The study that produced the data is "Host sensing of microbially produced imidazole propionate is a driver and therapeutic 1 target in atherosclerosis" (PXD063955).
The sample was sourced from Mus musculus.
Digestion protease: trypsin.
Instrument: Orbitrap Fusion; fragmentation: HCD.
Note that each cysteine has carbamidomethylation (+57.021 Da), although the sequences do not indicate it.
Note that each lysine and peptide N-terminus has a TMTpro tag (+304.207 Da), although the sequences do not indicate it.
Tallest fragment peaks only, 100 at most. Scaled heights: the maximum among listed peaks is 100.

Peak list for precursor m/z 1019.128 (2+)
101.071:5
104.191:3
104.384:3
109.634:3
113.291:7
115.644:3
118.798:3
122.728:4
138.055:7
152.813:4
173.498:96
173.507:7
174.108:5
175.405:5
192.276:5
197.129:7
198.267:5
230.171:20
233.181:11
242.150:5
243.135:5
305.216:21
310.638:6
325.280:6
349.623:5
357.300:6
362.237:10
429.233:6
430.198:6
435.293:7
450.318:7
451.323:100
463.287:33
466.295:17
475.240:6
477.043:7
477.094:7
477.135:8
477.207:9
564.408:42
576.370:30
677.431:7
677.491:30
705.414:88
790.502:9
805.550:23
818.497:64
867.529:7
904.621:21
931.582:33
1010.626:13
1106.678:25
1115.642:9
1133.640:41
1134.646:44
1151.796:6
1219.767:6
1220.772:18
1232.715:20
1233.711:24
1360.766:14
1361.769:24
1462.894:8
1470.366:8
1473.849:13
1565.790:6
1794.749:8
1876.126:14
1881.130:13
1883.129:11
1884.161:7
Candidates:
1. GTIEILSDVQLIK | very high, 99%
PTMs: only the fixed ones; Elemental formula: C80[13C]14H163N17[15N]4O27; Calculated mass: 2036.2378 Da; Intensity explained: 64%; Bond coverage: 11 of 12; Source protein: Large ribosomal subunit protein uL10 (Rplp0, P14869); Observed mass: 2036.241 Da
Assignments: [(451.323, "y1"), (705.414, "b4"), (818.497, "b5"), (1134.646, "b8+i"), (564.408, "y2"), (1133.640, "b8"), (463.287, "b2"), (931.582, "b6"), (576.370, "b3"), (677.491, "y3"), (1106.678, "y7"), (1233.711, "b9+i"), (805.550, "y4"), (305.216, "tag ion"), (904.621, "y5"), (1232.715, "b9"), (1360.766, "b10"), (1010.626, "precursor-17^2"), (1473.849, "b11"), (362.237, "b1"), (790.502, "a5"), (1115.642, "b8-18"), (435.293, "a2"), (1219.767, "y8"), (429.233, "int(ILSD)"), (430.198, "int(SDVQ)"), (243.135, "int(IE)"), (242.150, "int(QL)"), (101.071, "imm Q")]